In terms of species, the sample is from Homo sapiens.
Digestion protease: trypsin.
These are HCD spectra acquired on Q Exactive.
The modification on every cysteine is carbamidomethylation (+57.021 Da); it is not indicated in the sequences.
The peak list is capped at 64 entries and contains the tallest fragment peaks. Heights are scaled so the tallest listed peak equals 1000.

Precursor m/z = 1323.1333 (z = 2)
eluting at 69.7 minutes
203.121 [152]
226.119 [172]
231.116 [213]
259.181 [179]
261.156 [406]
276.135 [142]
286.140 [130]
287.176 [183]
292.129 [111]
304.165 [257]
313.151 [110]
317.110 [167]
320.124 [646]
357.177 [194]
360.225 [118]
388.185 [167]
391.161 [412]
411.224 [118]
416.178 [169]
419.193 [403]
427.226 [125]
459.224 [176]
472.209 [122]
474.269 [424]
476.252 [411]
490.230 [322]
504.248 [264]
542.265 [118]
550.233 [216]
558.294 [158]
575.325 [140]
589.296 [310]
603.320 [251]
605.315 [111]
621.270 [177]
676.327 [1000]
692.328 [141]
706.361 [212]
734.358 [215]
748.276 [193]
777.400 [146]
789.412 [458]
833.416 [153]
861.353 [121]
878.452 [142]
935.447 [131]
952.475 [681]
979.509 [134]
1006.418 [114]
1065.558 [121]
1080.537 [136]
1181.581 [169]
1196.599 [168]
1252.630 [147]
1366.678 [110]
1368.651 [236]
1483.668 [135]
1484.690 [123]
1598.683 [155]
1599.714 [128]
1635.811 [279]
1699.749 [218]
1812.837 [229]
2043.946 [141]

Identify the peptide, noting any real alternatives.
ALDGFVMVLTDDGDMIYISDNVNK [firm]

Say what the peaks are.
{"int(VM-CO)": 203.12, "int(VM)": 231.12, "y2+": 261.16, "int(LDG)": 286.14, "int(GFV)": 304.17, "int(SDN)": 317.11, "int(DGF)": 320.12, "b4+": 357.18, "y3+": 360.23, "int(SDNV)": 416.18, "int(DGFV)": 419.19, "y4+": 474.27, "a5+": 476.25, "b5+": 504.25, "y5+": 589.30, "b6+": 603.32, "y6+": 676.33, "a7+": 706.36, "b7+": 734.36, "y7+": 789.41, "b8+": 833.42, "y8-NH3+": 935.45, "y8+": 952.48, "y9+": 1065.56, "y10+": 1196.60, "y12+": 1368.65, "y13+": 1483.67, "y15+": 1699.75, "y16+": 1812.84}

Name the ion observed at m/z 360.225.
m/z 360.225, ion y3+, the last 3 residues (VNK), charge 1+.

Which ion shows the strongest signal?
The ion y6+ gives the peak at m/z 676.327; it corresponds to the last 6 residues (SDNVNK), charge 1+.

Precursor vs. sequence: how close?
m/z calculated: 1323.1273. Resulting error: +4.5 ppm.

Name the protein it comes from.
Hypoxia-inducible factor 1-alpha (HIF1A, Q16665), residues 95 to 118.